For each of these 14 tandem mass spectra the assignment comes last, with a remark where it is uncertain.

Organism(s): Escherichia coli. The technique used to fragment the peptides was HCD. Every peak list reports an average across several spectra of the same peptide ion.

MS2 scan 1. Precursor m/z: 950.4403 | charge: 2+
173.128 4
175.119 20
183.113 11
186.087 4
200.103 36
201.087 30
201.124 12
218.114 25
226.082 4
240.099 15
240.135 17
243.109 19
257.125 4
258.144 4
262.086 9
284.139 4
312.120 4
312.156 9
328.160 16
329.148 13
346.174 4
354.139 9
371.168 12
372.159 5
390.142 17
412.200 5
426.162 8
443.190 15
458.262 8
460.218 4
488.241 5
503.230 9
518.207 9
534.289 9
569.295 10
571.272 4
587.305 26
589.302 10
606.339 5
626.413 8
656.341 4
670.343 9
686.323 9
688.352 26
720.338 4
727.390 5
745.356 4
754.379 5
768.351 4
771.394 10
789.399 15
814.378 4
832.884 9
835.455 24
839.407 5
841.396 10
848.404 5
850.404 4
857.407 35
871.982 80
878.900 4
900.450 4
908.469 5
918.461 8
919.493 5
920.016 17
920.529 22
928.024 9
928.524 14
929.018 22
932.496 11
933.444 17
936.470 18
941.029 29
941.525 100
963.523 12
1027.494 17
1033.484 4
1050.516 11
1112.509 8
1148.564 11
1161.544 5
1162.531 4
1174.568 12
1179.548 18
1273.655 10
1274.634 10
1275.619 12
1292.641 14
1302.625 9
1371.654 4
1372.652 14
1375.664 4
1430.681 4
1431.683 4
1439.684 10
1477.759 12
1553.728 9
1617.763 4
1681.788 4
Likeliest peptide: AN[+0.9840]PWQQFAETHNKGDR
Certainty: very likely, 90%
Other candidates: none close
PTMs: deamidation on N2
Share of listed intensity explained: 11%
Species: Escherichia coli
Fragment ions:
mz,ion
175.12,y1
589.30,y5
768.35,b13-H2O^2
848.40,y14-H2O^2
857.41,y14^2
1027.49,y9
1174.57,y10
1302.63,y11
1430.68,y12
1431.68,y12 13C
1553.73,b13

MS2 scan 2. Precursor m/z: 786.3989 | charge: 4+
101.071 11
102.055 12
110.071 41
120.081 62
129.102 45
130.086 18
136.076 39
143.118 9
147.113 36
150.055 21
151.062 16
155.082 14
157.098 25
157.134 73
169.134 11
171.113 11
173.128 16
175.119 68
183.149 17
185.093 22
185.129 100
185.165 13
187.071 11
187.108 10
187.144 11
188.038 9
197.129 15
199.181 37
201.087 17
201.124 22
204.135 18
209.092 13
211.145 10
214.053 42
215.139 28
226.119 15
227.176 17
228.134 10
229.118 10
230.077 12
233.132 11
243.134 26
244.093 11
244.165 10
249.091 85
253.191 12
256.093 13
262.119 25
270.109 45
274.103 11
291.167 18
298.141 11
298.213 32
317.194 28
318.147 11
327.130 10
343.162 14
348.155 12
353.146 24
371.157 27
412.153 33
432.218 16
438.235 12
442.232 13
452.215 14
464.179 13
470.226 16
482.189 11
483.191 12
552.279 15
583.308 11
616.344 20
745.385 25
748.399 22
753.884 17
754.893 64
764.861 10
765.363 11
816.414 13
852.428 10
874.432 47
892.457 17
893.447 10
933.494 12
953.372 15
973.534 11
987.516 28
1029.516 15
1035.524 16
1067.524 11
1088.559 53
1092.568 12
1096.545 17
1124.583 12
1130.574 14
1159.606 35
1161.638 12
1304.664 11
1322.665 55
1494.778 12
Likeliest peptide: ALLEPGDTVLGM[+15.9949]NLAHGGHLTHGSPVNFSGK
Certainty: very likely, 90%
Other candidates: none close
PTMs: oxidation on M12
Share of listed intensity explained: 36%
Species: Escherichia coli
Fragment ions:
mz,ion
102.06,imm(E)
110.07,imm(H)
120.08,imm(F)
129.10,y1-H2O
130.09,y1-NH3
147.11,y1
157.13,a2
185.13,b2
187.11,y2-NH3
204.14,y2
256.09,GDT-H2O internal
270.11,PGD internal
274.10,GDT internal
291.17,y3
298.21,b3
318.15,LGM[+15.9949] internal
371.16,PGDT internal
438.24,y4
470.23,PGDTV internal
552.28,y5
583.31,PGDTVL internal
748.40,y7
816.41,y16^2
874.43,y9-H2O
892.46,y9
893.45,y9 13C
1029.52,y10
1035.52,y21-CH4SO^2
1067.52,y21^2
1130.57,y11

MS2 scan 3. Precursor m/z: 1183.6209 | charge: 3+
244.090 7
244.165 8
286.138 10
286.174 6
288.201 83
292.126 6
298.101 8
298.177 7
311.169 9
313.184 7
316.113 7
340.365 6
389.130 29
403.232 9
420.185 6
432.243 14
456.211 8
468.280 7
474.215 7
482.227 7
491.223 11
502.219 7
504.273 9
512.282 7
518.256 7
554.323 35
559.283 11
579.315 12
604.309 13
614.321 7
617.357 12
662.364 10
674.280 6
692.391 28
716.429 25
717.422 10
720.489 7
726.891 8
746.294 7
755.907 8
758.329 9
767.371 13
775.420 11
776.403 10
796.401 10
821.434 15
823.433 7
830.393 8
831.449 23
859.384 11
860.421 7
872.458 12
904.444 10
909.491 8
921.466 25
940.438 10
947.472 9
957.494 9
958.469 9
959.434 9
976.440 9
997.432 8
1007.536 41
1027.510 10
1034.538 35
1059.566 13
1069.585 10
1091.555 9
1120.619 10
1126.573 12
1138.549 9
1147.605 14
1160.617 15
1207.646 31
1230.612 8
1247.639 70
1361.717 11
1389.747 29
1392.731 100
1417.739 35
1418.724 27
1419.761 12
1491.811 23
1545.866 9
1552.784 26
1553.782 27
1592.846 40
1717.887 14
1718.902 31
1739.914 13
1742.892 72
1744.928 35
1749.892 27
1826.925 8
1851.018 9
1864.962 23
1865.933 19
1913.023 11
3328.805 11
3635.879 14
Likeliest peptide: AGYQAIYLSGGGVAAGSLGLPDLGISTLDDVLTDIR
Certainty: near certain, 99%
Other candidates: none close
PTMs: none
Share of listed intensity explained: 31%
Species: Escherichia coli
Fragment ions:
mz,ion
286.14,DLG internal
288.20,y2
292.13,b3
313.18,QAI internal
403.23,y3
420.19,b4
491.22,b5
504.27,y4
604.31,b6
617.36,y5
716.43,y6
717.42,y6 13C
767.37,b7
823.43,y15^2
831.45,y7
1059.57,y9
1138.55,b12
1147.61,y23-H2O^2
1160.62,y10
1230.61,y11-NH3
1247.64,y11
1417.74,y13
1418.72,b16-H2O
1742.89,y16
1913.02,y18

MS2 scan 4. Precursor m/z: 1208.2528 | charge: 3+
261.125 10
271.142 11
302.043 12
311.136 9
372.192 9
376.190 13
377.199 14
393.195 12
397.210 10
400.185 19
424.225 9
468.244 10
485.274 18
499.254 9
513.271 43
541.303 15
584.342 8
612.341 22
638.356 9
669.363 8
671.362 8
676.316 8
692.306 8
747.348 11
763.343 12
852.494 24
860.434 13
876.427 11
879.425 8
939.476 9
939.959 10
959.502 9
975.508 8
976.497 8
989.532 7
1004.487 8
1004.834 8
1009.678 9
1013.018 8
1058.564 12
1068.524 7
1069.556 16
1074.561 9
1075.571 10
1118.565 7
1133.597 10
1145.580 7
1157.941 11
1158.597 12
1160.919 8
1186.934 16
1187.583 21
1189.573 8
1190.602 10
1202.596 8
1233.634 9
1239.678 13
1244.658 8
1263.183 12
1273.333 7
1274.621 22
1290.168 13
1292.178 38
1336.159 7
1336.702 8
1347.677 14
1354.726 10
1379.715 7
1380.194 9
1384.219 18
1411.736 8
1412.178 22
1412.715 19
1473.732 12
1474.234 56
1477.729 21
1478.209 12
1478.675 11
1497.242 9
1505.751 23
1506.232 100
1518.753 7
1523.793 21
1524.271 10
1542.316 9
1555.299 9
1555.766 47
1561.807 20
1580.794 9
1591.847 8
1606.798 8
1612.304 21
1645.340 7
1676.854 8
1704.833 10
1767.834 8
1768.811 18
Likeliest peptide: AAGAELVGMEDLAEQIKKGEMN[+0.9840]FDVVIASPDAM[+15.9949]R
Certainty: likely, 75%
Other candidates: AAGAELVGMEDLAEQIKKGEM[+15.9949]N[+0.9840]FDVVIASPDAMR - long shot, 25%
The fragments leave the site open.
Fragment ions under the best match:
mz,ion
271.14,b4
372.19,a5
393.20,y3
400.19,b5
485.27,a6
513.27,b6
584.34,a7
612.34,b7
669.36,b8
692.31,y6
763.34,y7
876.43,y8
939.96,y17-H2O^2
975.51,y9
976.50,y9 13C
1004.49,y18-NH3^2
1013.02,y18^2
1069.56,y19^2
1074.56,y10
1075.57,y10 13C
1133.60,y20^2
1160.92,y32^3
1186.93,parent-CH4SO^3
1189.57,y11
1202.60,parent-NH3^3
1233.63,y22^2
1290.17,y23^2
1336.70,y12
1347.68,y24^2
1380.19,y25-CH4SO^2
1412.18,y25^2
1474.23,y27-CH4SO^2
1477.73,y26^2
1478.21,y26^2 13C
1497.24,y27-H2O^2
1506.23,y27^2
1518.75,y14-CH4SO
1555.77,y28^2
1580.79,b16-H2O
1606.80,b31-H2O^2
1612.30,y29^2
1676.85,y30^2
1767.83,y33-NH3^2
1768.81,y16

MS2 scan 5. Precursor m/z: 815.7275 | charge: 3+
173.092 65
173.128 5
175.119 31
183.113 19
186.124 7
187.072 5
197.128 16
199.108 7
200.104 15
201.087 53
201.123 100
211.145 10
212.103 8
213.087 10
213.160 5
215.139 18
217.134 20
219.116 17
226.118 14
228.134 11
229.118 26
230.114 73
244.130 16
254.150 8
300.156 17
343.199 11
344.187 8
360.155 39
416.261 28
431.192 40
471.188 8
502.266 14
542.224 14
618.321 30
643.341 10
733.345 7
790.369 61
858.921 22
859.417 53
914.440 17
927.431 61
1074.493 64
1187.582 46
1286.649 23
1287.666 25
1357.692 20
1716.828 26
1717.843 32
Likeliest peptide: AEN[+0.9840]ITAQPFDAVIFHGDSDQLR
Certainty: near certain, 99%
Other candidates: none close
PTMs: deamidation on N3
Share of listed intensity explained: 73%
Species: Escherichia coli
Fragment ions:
mz,ion
173.09,a2
175.12,y1
187.07,DA internal
197.13,IT-H2O internal
200.10,AQ internal
201.09,b2
201.12,N[+0.9840]I-CO internal
213.16,VI internal
215.14,IT internal
226.12,QP internal
229.12,N[+0.9840]I internal
360.16,PFD internal
416.26,y3
431.19,PFDA internal
618.32,y5
643.34,PFDAVI internal
733.35,y6
790.37,y7
858.92,y15^2
914.44,b17^2
927.43,y8
1074.49,y9
1187.58,y10
1286.65,y11
1287.67,y11 13C
1357.69,y12
1716.83,y15
1717.84,y15 13C

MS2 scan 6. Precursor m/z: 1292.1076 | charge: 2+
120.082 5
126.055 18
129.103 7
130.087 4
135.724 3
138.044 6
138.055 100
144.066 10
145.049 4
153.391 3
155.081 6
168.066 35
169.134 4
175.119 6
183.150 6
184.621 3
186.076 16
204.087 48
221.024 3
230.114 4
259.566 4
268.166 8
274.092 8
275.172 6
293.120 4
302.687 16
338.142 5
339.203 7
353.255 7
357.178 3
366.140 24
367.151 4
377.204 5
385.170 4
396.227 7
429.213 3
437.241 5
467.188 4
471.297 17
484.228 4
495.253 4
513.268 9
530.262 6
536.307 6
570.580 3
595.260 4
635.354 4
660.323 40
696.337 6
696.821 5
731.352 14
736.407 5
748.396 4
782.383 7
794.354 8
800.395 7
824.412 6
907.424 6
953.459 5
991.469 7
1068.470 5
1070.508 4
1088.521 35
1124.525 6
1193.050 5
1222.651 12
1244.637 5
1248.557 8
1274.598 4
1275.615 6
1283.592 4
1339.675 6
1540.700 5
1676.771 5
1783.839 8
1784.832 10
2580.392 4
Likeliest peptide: AEHEQQAIHC[+57.0215]VLVDEC[+57.0215]QFLTR
Certainty: very likely, 90%
Other candidates: none close
PTMs: carbamidomethylation on C10 and carbamidomethylation on C16
Share of listed intensity explained: 10%
Species: Escherichia coli
Fragment ions:
mz,ion
120.08,imm(F)
175.12,y1
338.14,b3
467.19,b4
536.31,y4
595.26,b5
794.35,b7
824.41,y6
907.42,b8
953.46,y7
1068.47,y8
1283.59,parent-NH3^2
1676.77,y13

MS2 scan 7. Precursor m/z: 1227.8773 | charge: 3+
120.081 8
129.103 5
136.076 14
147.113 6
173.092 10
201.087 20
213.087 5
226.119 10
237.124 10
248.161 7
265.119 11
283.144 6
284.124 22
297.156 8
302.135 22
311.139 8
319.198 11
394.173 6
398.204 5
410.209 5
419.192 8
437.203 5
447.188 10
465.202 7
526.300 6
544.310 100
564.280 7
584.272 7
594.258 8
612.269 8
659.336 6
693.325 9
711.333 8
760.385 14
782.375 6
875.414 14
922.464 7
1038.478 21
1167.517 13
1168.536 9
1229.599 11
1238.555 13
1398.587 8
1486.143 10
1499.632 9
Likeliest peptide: AETYFVALDDTGHVIN[+0.9840]SGYQTC[+57.0215]AEYDTDPQATK
Certainty: near certain, 99%
Other candidates: none close
PTMs: deamidation on N16 and carbamidomethylation on C22
Share of listed intensity explained: 93%
Fragment ions:
mz,ion
120.08,imm(F)
129.10,y1-H2O
136.08,imm(Y)
147.11,y1
173.09,a2
201.09,b2
213.09,DP internal
226.12,PQ internal
237.12,TY-CO internal
248.16,y2
265.12,TY internal
283.14,YF-CO internal
284.12,b3-H2O
297.16,PQA internal
302.14,b3
311.14,YF internal
319.20,y3
398.20,PQAT internal
410.21,YFV internal
437.20,a4
447.19,b4-H2O
465.20,b4
526.30,y5-H2O
544.31,y5
584.27,a5
594.26,b5-H2O
612.27,b5
659.34,y6
693.33,b6-H2O
711.33,b6
760.39,y7
782.38,b7
875.41,y8
1038.48,y9
1167.52,y10
1168.54,y10 13C
1238.56,y11
1398.59,y12
1486.14,y27^2
1499.63,y13

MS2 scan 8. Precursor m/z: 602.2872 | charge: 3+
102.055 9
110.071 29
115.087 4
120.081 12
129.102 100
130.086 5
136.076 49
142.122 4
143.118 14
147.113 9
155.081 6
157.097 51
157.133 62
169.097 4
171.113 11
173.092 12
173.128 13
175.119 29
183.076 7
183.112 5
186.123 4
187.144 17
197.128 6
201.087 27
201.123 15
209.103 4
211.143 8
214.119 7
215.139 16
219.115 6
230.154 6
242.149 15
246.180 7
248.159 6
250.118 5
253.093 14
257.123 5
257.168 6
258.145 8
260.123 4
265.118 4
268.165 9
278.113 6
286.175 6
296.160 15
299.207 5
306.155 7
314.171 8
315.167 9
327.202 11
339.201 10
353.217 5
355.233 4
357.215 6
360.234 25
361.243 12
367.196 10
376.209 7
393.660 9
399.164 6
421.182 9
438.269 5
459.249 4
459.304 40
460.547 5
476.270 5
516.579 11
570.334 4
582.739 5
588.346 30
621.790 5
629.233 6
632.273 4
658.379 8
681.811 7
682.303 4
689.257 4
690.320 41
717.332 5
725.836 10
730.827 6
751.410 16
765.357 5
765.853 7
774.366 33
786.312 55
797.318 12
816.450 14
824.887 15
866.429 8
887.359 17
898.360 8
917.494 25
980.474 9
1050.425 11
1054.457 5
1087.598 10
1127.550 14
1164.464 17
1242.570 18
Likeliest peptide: ALAAITVN[+0.9840]YTPC[+57.0215]GHC[+57.0215]R
Certainty: very likely, 90%
Other candidates: none close
PTMs: deamidation on N8, carbamidomethylation on C12 and carbamidomethylation on C15
Share of listed intensity explained: 24%
Species: Escherichia coli
Fragment ions:
mz,ion
110.07,imm(H)
136.08,imm(Y)
157.13,a2
175.12,y1
265.12,y4^2
268.17,AIT-H2O internal
286.18,AIT internal
299.21,a4
327.20,b4
357.22,AAIT internal
393.66,y6^2
689.26,y5
730.83,y12-H2O^2
786.31,y6
887.36,y7
1050.43,y8

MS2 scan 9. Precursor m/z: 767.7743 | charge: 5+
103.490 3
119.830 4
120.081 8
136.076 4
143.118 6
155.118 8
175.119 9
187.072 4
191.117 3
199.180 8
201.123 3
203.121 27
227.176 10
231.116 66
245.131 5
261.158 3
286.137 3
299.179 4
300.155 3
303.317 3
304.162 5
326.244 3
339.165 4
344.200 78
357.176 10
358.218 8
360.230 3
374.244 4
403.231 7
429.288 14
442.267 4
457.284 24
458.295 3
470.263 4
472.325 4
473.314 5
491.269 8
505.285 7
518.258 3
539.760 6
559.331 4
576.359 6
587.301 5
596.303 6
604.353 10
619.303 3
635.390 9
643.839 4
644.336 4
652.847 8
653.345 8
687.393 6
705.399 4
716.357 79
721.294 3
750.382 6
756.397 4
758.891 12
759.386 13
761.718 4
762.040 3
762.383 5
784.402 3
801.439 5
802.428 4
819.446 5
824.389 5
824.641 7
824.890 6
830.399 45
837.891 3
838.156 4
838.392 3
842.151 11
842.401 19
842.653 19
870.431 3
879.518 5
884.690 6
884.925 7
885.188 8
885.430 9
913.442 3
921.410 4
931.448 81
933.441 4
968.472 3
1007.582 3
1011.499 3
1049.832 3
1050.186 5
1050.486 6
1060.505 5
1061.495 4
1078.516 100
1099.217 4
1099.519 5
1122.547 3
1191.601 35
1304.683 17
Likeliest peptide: ADLGIAFDGDGDRVIM[+15.9949]VDHEGNKVDGDQIMYIIAR
Certainty: very likely, 85%
Other candidates: ADLGIAFDGDGDRVIMVDHEGNKVDGDQIM[+15.9949]YIIAR - long shot, 5%
The fragments leave the site open.
PTMs: oxidation on M16
Share of listed intensity explained: 19%
Species: Escherichia coli
Fragment ions under the best match:
mz,ion
120.08,imm(F)
136.08,imm(Y)
175.12,y1
187.07,b2
300.16,b3
339.17,b4-H2O
357.18,b4
442.27,a5
470.26,b5
472.33,y4
635.39,y5
842.40,b9-H2O
879.52,y7
1007.58,y8
1011.50,y27^3
1049.83,y28^3
1078.52,y19-NH3^2
1122.55,y30^3

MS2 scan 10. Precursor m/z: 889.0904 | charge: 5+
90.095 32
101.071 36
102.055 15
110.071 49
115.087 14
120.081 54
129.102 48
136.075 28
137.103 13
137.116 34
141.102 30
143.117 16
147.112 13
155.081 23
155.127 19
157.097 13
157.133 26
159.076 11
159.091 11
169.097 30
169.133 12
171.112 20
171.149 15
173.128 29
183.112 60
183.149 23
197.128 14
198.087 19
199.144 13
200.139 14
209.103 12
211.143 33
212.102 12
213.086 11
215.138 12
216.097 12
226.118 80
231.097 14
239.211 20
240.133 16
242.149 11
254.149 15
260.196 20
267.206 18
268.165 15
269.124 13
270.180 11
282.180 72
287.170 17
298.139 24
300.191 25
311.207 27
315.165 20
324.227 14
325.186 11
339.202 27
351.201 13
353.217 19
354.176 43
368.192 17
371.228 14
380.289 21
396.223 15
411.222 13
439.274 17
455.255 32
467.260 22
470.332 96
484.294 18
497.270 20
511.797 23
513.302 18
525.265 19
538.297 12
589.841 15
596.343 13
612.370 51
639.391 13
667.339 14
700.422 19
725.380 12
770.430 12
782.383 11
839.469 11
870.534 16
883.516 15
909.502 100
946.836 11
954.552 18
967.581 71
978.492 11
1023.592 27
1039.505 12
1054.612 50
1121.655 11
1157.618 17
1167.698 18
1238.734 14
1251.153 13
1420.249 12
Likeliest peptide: AIAKEVPEAIVGAGTVLNPQQLAEVTEAGAQFAISPGLTEPLLK
Certainty: very likely, 90%
Other candidates: none close
PTMs: none
Share of listed intensity explained: 43%
Species: Escherichia coli
Fragment ions:
mz,ion
101.07,imm(Q)
102.06,imm(E)
120.08,imm(F)
129.10,y1-H2O
147.11,y1
157.13,a2
260.20,y2
268.17,PGL internal
270.18,IVG internal
298.14,PEA internal
300.19,y5^2
324.23,PLL internal
325.19,LNP internal
354.18,PQQ internal
371.23,GTVL internal
411.22,b8-NH3^2
455.26,b9^2
467.26,PQQL internal
470.33,y4
484.29,y9^2
511.80,b10^2
513.30,b5
538.30,PQQLA internal
589.84,b12^2
612.37,b6
667.34,PQQLAE internal
700.42,y6
870.53,y8
909.50,b9
967.58,y9
1054.61,y10
1121.66,b11
1167.70,y11
1238.73,y12
1420.25,b29-H2O^2

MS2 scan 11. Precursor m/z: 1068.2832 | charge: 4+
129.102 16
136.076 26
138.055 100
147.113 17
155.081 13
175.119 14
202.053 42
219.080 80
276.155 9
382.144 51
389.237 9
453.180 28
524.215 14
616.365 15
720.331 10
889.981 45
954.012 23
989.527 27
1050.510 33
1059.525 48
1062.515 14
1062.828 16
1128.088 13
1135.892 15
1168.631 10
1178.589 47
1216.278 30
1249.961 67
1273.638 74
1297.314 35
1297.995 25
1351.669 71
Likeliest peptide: AM[+15.9949]YAATIESELDTEKAFEYIAGAPQEQKDNPLINILEK
Certainty: very likely, 90%
Other candidates: none close
PTMs: oxidation on M2
Share of listed intensity explained: 40%
Fragment ions:
mz,ion
129.10,y1-H2O
136.08,imm(Y)
147.11,y1
155.08,b2-CH4SO
219.08,b2
276.16,y2
382.14,b3
389.24,y3
453.18,b4
524.22,b5
616.37,y5
720.33,b7-H2O
889.98,y15^2
954.01,y17^2
989.53,y18^2
1050.51,y37^4

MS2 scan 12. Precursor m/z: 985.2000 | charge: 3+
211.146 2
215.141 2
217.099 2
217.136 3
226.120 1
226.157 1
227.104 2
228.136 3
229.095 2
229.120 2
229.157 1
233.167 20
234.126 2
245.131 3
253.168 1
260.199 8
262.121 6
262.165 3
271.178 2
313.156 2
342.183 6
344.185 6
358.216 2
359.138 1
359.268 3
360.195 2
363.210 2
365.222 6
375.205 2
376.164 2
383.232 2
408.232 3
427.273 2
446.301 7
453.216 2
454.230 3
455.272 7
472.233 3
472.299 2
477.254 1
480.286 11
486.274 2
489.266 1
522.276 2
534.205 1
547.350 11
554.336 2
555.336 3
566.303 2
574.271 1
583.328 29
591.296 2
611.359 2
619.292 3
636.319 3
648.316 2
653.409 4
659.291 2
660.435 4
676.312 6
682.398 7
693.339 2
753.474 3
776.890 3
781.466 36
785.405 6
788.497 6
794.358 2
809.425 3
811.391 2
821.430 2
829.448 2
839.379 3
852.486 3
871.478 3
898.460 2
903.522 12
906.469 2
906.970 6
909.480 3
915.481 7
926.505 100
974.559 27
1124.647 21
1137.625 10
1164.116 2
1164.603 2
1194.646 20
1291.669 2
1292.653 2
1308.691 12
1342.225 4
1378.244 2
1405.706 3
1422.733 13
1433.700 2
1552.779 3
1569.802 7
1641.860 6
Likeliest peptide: AKAPFIALNMAAIPKDLIESELFGHEK
Certainty: toss-up, 60%
Other candidates: none of these - toss-up, 40%
Fragment ions:
mz,ion
227.10,y4-NH3^2
253.17,b3-H2O
271.18,b3
453.22,y4-NH3
455.27,b9-NH3^2
611.36,b6-NH3
682.40,b7-NH3
821.43,y14^2
1342.23,y24^2
1641.86,y14

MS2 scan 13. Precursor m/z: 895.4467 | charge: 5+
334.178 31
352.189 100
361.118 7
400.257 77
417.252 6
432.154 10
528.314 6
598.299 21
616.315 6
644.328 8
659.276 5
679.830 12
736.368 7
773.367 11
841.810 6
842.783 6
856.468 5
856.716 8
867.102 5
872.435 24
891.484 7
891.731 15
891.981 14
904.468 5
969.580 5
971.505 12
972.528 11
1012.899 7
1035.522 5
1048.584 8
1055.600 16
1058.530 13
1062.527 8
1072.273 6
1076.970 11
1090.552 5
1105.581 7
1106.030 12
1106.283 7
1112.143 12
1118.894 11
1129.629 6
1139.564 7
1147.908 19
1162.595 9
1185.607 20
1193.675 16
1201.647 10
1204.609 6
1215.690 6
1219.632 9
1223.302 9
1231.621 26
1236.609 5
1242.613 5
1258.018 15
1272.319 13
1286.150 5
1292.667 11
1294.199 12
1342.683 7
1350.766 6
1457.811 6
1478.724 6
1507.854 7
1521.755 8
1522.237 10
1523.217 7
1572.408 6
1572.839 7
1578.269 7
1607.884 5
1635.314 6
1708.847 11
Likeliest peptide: AC[+57.0215]AEAGVFLISPFVGRIYDWYQARKPMDPYVVEEDPGVK
Certainty: very likely, 90%
Other candidates: none close
PTMs: carbamidomethylation on C2
Share of listed intensity explained: 30%
Species: Escherichia coli
Fragment ions:
mz,ion
361.12,C[+57.0215]AE internal
400.26,y4
417.25,GVFL internal
432.15,b4
616.32,y11^2
644.33,y6
659.28,b7
773.37,y7
872.44,y8
971.51,y9
1118.89,y28^3
1147.91,y29^3
1185.61,y30^3
1223.30,y31^3
1231.62,y11
1272.32,y32^3

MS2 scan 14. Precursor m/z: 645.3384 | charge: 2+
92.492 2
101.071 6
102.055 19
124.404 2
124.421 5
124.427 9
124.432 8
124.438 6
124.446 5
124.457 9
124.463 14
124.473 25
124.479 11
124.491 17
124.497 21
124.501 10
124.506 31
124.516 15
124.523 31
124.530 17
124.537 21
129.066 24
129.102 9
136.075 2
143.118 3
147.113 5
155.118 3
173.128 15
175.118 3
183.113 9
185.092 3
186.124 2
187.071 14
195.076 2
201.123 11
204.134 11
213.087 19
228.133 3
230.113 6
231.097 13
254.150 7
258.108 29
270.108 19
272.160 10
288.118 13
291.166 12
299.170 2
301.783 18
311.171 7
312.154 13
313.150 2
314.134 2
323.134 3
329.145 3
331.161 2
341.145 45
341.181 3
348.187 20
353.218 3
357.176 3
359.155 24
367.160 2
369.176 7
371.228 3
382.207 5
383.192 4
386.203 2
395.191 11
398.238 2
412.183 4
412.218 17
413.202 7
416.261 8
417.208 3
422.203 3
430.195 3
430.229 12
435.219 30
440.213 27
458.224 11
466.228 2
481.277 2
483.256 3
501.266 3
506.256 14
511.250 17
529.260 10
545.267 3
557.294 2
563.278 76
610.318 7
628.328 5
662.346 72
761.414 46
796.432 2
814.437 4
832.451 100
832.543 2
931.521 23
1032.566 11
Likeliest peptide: AGETVAVVGASGSGK
Certainty: near certain, 99%
Other candidates: none close
PTMs: none
Share of listed intensity explained: 66%
Fragment ions:
mz,ion
101.07,a2
102.06,imm(E)
129.07,b2
129.10,y1-H2O
147.11,y1
173.13,TV-CO internal
183.11,TV-H2O internal
186.12,y2-H2O
187.07,GE internal
201.12,TV internal
204.13,y2
213.09,ET-H2O internal
228.13,VGA internal
230.11,a3
231.10,ET internal
254.15,TVA-H2O internal
258.11,b3
270.11,GET-H2O internal
272.16,TVA internal
288.12,GET internal
291.17,y3
331.16,y4-NH3
341.15,b4-H2O
348.19,y4
359.16,b4
371.23,TVAV internal
417.21,y5-H2O
430.23,a5
435.22,y5
440.21,b5-H2O
458.22,b5
501.27,a6
506.26,y6
511.25,b6-H2O
529.26,b6
545.27,y7-H2O
563.28,y7
610.32,b7-H2O
628.33,b7
662.35,y8
761.41,y9
814.44,y10-H2O
832.45,y10
931.52,y11
1032.57,y12